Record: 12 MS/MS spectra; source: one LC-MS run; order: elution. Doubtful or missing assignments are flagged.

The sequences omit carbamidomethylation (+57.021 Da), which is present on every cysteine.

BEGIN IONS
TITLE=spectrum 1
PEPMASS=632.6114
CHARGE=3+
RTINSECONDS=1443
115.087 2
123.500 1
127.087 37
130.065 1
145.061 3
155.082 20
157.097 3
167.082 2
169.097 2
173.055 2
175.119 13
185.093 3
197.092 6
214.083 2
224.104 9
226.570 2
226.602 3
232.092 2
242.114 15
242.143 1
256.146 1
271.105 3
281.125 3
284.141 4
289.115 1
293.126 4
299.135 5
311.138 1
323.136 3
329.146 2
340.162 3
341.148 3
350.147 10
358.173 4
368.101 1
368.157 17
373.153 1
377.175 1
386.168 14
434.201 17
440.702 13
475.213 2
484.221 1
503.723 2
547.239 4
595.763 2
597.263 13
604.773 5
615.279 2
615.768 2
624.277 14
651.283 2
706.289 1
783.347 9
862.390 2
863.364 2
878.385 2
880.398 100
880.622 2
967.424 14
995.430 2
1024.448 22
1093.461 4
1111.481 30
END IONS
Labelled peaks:
175.12 → y1 +R
377.18 → y3 +SD
434.20 → y4 +G
597.26 → y5 +Y
299.14 → y5++
967.42 → y9
145.06 → b2 +SG
863.36 → y8-NH3
Shortlist:
- SGFGSFGMRSPEGYGSDR via the M+2 peak | 0.70

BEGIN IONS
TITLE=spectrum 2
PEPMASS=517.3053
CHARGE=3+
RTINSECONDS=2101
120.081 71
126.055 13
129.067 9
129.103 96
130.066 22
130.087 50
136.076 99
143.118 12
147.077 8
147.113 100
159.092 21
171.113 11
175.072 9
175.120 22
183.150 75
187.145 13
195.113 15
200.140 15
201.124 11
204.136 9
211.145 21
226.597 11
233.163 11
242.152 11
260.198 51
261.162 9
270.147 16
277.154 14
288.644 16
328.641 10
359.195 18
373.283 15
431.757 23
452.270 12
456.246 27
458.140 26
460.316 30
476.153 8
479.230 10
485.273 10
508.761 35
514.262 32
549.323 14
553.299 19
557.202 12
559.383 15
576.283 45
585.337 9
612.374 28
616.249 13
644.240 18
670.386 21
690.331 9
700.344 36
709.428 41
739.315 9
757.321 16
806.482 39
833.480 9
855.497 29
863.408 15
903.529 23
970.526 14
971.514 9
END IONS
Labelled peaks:
147.11 → y1 +K
260.20 → y2 +L
373.28 → y3 +L
187.15 → y3++
855.50 → y8
970.53 → y9 +D
585.34 → y11++ +AK
670.39 → y13++ +GL
211.15 → b2 +PL
129.10 → y1-H2O
130.09 → y1-NH3
612.37 → y6-NH3
183.15 → a2
242.15 → int(GLA)
Shortlist:
- PLGLAKDPEQGALLK | 0.99

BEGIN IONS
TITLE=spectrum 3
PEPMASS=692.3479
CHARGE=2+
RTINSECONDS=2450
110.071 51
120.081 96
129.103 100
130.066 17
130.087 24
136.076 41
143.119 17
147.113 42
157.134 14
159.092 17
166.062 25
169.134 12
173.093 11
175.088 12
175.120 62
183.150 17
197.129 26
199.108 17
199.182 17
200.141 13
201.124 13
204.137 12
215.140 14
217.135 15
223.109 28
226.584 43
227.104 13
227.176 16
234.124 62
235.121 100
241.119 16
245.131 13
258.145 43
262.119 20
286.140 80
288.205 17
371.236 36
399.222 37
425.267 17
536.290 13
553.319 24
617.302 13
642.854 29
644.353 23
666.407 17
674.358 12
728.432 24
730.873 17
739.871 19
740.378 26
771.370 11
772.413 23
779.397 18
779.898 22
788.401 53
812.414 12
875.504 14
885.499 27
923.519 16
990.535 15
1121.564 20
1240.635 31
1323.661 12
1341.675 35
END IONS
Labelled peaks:
147.11 → y1 +K
728.43 → y6
875.50 → y7 +F
990.54 → y8 +D
1121.56 → y9 +M
262.12 → b2 +NF
129.10 → y1-H2O
130.09 → y1-NH3
234.12 → a2
120.08 → Imm-F
Shortlist:
- NFMDFPEINKK via the M+1 peak | 0.85

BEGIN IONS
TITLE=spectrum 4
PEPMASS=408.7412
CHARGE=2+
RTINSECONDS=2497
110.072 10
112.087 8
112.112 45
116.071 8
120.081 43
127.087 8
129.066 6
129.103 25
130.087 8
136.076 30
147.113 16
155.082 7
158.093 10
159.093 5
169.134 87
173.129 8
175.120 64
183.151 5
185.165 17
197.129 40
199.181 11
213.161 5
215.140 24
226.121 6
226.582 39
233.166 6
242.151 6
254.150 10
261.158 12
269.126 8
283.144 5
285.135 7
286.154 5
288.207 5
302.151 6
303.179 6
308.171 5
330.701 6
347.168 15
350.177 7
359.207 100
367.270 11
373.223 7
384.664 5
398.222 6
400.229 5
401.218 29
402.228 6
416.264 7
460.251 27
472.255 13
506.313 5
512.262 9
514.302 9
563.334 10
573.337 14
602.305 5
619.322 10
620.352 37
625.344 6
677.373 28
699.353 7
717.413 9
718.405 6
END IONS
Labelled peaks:
147.11 → y1 +K
416.26 → y3 +RP[Oxidation]
563.33 → y4 +F
620.35 → y5 +G
717.41 → y6 +P
359.21 → y6++
197.13 → b2 +VP
254.15 → b3 +G
401.22 → b4 +F
129.10 → y1-H2O
130.09 → y1-NH3
242.15 → y2-H2O
169.13 → a2
373.22 → a4
400.23 → precursor-NH3++
302.15 → int(PGF)
112.09 → Imm-R-NH3
120.08 → Imm-F
Shortlist:
- VPGFRP[Oxidation]K | 0.60

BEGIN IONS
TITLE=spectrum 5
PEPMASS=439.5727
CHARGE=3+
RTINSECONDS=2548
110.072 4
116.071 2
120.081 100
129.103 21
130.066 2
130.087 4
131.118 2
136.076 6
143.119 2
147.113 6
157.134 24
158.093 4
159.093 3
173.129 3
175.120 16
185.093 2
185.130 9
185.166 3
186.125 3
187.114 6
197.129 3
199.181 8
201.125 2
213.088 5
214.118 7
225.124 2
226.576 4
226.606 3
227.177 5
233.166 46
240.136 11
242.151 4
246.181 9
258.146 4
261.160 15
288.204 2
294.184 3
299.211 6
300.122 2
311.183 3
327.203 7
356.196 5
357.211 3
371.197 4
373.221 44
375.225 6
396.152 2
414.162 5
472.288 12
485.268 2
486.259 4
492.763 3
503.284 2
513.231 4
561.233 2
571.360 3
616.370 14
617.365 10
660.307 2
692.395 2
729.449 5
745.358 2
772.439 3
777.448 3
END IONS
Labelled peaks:
175.12 → y1 +R
373.22 → y3 +PT
187.11 → y3++
472.29 → y4 +V
571.36 → y5 +V
772.44 → y7 +SN
492.76 → y9++ +PD
185.13 → b2 +AI
745.36 → b7
158.09 → y1-NH3
356.20 → y3-NH3
157.13 → a2
185.09 → int(PD-CO)
186.13 → int(NV-CO)
197.13 → int(VP)
213.09 → int(PD)
214.12 → int(NV)
233.17 → int(IF-CO)
261.16 → int(IF)
300.12 → int(PDS)
414.16 → int(PDSN)
513.23 → int(PDSNV)
120.08 → Imm-F
Shortlist:
- AIFPDSNVVPTR via the M+1 peak | 0.99

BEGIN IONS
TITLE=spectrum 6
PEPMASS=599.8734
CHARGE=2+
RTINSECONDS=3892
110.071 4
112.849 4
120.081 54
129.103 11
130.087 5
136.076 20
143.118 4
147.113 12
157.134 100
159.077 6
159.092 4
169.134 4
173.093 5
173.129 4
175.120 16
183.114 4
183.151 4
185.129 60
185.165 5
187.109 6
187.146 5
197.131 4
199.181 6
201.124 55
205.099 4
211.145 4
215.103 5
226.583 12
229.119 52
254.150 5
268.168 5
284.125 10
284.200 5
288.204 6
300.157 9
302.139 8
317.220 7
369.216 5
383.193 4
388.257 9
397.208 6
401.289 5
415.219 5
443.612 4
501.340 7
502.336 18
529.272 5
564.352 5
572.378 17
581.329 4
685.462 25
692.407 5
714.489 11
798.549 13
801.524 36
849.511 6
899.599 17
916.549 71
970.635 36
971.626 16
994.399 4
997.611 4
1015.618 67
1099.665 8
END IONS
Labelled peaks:
147.11 → y1 +K
317.22 → y3 +GL
388.26 → y4 +A
501.34 → y5 +L
572.38 → y6 +A
685.46 → y7 +L
798.55 → y8 +L
899.60 → y9 +T
970.64 → y10 +A
1099.67 → y11 +Q[Deamidated]
229.12 → b2 +VQ[Deamidated]
300.16 → b3 +A
129.10 → y1-H2O
130.09 → y1-NH3
383.19 → b4-H2O
201.12 → a2
415.22 → int(Q[Deamidated]ATL)
Shortlist:
- VQ[Deamidated]ATLLALAGLK | 0.99

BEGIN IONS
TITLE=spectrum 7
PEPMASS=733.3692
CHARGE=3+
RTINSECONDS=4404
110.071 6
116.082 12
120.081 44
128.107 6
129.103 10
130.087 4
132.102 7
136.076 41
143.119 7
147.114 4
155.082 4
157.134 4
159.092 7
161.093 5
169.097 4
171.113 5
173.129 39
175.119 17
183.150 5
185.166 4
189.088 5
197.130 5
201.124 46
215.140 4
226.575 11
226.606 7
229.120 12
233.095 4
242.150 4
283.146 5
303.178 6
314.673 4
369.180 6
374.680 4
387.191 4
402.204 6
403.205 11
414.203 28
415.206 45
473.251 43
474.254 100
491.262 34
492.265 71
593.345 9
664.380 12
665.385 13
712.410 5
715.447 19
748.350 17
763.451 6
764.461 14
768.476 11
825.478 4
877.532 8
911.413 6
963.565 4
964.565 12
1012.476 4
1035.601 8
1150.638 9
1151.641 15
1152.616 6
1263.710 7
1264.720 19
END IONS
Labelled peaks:
175.12 → y1 +R
748.35 → y6
374.68 → y6++
911.41 → y7 +Y
171.11 → b2 +LG
242.15 → b3 +A
825.48 → b10
143.12 → a2
136.08 → Imm-Y
Shortlist:
- LGAGATAGIIAMSATYPMDMVR via the M+1 peak | 0.70

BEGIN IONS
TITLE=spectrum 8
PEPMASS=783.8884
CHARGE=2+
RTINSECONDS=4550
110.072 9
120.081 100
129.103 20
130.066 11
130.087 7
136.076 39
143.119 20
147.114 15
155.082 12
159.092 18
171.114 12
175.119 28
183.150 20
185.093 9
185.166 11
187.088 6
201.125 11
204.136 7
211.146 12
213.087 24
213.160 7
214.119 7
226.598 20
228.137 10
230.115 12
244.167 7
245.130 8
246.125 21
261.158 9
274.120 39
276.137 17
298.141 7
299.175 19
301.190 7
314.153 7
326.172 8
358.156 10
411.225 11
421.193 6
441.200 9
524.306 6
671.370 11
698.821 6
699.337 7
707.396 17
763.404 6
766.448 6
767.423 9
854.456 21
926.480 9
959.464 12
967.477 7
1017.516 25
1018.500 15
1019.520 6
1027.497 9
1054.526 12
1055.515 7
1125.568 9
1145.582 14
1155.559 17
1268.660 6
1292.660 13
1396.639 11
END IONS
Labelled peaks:
175.12 → y1 +R
707.40 → y7
854.46 → y8 +F
1017.52 → y9 +Y
1145.58 → y10 +Q
1292.66 → y11 +F
274.12 → b2 +SW
421.19 → b3 +F
246.13 → a2
276.14 → int(GFA)
120.08 → Imm-F
136.08 → Imm-Y
159.09 → Imm-W
Shortlist:
- SWFQYFGSGFAIR via the M+1 peak | 0.99

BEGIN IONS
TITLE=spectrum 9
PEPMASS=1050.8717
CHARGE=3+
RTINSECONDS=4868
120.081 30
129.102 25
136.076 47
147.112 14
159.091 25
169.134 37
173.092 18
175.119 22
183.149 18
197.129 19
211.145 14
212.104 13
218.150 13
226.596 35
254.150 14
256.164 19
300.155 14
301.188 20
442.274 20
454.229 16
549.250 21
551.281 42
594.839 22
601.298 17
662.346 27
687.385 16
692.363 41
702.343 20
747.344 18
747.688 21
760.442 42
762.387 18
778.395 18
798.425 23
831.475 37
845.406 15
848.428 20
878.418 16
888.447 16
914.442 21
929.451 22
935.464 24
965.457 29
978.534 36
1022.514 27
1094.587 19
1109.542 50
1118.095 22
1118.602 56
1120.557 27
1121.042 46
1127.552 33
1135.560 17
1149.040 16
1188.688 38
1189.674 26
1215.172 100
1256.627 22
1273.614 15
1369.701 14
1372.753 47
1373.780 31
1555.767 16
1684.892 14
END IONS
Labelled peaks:
147.11 → y1 +K
218.15 → y2 +A
549.25 → y5 +TDD
848.43 → y8 +SVI
935.46 → y9 +S
1022.51 → y10 +S
1109.54 → y11 +S
256.16 → b3 +AAL
129.10 → y1-H2O
Shortlist:
- AALVTSNPLN[Deamidated]ISSSSVISDAISSSSVITDDAK | 0.40
- AALVTSN[Deamidated]PLNISSSSVISDAISSSSVITDDAK | 0.35
- AALVTSNPLNISSSSVISDAISSSSVITDDAK via the M+1 peak | 0.15

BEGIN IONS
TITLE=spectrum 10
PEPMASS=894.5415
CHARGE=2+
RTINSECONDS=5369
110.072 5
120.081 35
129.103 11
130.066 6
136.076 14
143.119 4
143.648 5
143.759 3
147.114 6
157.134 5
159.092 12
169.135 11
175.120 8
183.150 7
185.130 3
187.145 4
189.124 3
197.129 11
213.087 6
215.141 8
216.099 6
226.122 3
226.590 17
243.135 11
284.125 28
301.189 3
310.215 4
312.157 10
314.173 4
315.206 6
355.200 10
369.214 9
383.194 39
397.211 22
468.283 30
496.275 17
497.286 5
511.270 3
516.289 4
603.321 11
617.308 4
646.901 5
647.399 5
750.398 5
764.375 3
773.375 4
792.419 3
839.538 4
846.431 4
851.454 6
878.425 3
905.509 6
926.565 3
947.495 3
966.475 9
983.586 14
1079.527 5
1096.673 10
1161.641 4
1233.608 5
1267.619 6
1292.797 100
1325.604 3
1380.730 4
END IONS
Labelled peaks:
175.12 → y1 +R
839.54 → y7
926.57 → y8 +S
983.59 → y9 +G
1096.67 → y10 +I
1292.80 → y12 +PV
646.90 → y12++
197.13 → b2 +VP
312.16 → b3 +D
383.19 → b4 +A
496.28 → b5 +I
169.14 → a2
355.20 → a4
468.28 → a5
284.13 → int(PDA)
310.22 → int(IPV)
397.21 → int(PDAI)
647.40 → y12++ iso1
Shortlist:
- VPDAIPVIGSPLVELLR | 0.99

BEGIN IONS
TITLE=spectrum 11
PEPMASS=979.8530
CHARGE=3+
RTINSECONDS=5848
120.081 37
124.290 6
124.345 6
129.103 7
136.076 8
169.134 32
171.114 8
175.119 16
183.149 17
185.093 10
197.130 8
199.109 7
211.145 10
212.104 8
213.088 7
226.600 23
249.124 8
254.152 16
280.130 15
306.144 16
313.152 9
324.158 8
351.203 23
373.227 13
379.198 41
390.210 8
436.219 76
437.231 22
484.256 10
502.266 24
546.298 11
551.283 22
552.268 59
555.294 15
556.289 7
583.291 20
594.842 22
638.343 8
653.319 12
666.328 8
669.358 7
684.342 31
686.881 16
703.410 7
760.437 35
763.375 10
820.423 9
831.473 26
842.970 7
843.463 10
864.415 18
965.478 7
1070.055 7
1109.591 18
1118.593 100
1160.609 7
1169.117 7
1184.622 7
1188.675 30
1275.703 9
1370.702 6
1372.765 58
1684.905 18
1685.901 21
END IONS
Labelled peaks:
175.12 → y1 +R
703.41 → y7
760.44 → y8 +G
831.47 → y9 +A
1188.68 → y12 +PIF
594.84 → y12++
1275.70 → y13 +S
1372.77 → y14 +P
686.88 → y14++
1684.91 → y17 +PNT
842.97 → y17++
1070.06 → y21++
1118.59 → y22++ +P
1169.12 → y23++ +T
1109.59 → y22-H2O++
1160.61 → y23-NH3++
280.13 → b3-H2O
379.20 → b4-H2O
436.22 → b5-H2O
583.29 → b6-H2O
684.34 → b7-H2O
169.13 → int(PV-CO)
171.11 → int(GL)
183.15 → int(PI-CO)
185.09 → int(PS)
197.13 → int(PV)
199.11 → int(TP)
211.15 → int(PI)
212.10 → int(PN)
213.09 → int(DP)
249.12 → int(FT)
254.15 → int(PVG)
306.14 → int(GFT)
313.15 → int(PNT)
324.16 → int(PPQ[Deamidated])
502.27 → int(PVGFT)
552.27 → int(PPQ[Deamidated]LD)
120.08 → Imm-F
1685.90 → y17 iso1
Shortlist:
- EAPVGFTPPQ[Deamidated]LDPNTPSPIFAGSTGGLLR | 0.55
- EAPVGFTPPQLDPN[Deamidated]TPSPIFAGSTGGLLR | 0.25

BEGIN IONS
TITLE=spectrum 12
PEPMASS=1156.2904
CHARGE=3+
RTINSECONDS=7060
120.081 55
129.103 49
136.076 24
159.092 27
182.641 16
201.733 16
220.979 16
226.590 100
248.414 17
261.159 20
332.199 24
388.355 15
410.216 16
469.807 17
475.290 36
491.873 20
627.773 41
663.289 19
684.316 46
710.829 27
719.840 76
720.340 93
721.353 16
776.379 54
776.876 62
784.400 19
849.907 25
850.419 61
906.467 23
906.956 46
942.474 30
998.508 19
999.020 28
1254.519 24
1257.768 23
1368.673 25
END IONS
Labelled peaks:
475.29 → y4
1254.52 → b10
627.77 → b10++
684.32 → b11++ +I
719.84 → b12++ +A
776.38 → b13++ +L
849.91 → b14++ +F
906.47 → b15++ +L
998.51 → b17++ +AI
710.83 → b12-H2O++
332.20 → int(ALF)
120.08 → Imm-F
136.08 → Imm-Y
720.34 → b12++ iso1
776.88 → b13++ iso1
Shortlist:
- DNSFERDVYQIALFLAIVYFVVQFLKNTI via the M+1 peak | 0.80
- DNSFERDVYQIALFLAIVYFVVQ[Deamidated]FLKNTI | 0.05

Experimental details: Sample species: Arabidopsis thaliana. Sample details: strain: Col-0; genotype: wild type; treatment: 15N metabolic labelling. Cleavage enzyme: trypsin. Precursors were fragmented using HCD; instrument: Orbitrap Exploris 240.